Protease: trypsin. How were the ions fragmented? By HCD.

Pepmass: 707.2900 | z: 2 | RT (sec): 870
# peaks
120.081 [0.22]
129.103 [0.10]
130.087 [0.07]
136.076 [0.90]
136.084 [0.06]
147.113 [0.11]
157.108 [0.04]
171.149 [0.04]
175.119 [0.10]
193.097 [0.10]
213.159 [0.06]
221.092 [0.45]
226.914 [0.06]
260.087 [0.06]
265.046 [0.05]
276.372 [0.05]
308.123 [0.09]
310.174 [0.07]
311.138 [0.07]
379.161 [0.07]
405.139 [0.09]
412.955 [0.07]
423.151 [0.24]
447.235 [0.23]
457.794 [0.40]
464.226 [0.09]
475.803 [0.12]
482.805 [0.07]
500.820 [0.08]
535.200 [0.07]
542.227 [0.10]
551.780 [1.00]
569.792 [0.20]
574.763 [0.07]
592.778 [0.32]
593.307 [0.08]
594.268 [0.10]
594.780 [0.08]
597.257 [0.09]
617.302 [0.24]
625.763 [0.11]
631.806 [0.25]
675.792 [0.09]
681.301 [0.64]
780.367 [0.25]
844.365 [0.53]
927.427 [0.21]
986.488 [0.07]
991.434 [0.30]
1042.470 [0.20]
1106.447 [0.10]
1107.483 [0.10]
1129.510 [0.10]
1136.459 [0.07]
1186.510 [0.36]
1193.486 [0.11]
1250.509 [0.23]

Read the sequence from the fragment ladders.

The neutral mass is 1412.565 Da for the 2+ precursor at m/z 707.2900.

From a start of water plus a proton (19.018), the y ions read from the C-terminal end:
y1 147.113: +128.095 = K
y2 310.174: +163.061 = Y
y3 447.235: +137.061 = H
y4 594.268: +147.033 = M(+15.99)
y5 681.301: +87.033 = S
y6 844.365: +163.064 = Y
y7 991.434: +147.069 = F
y8 1106.447: +115.013 = D
y9 1193.486: +87.039 = S
y10 1250.509: +57.023 = G
Delta (MH+ - last y): 163.06 = Y

b ladder as read from the N-terminus, with a proton (1.007) as the base:
b2 221.092: +220.085 = maybe G + Y; order not shown
b3 308.123: +87.031 = S
b4 423.151: +115.028 = D

It matches YGSDFYSM[+15.9949]HYK, which is 1412.571 Da by calculation.

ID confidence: confident
Labelled peaks: imm. Y = 136.076; y(5) = 681.301; y(6) = 844.365; b(2) = 221.092; y(10)-CH4SO = 1186.510; y(7) = 991.434; y(6)-CH4SO = 780.367; b(4) = 423.151; y(5)-CH4SO = 617.302; y(3) = 447.235; y(10) = 1250.509; imm. F = 120.081; y(1) = 147.113; y(10)++ = 625.763; y(9) = 1193.486; y(8) = 1106.447; a(2) = 193.097; y(1)-H2O = 129.103; y(4) = 594.268; b(3) = 308.123; b(4)-H2O = 405.139; internal FY = 311.138; internal YSM[+15.9949]H = 535.200; y(2) = 310.174; y(1)-NH3 = 130.087; internal GSD = 260.087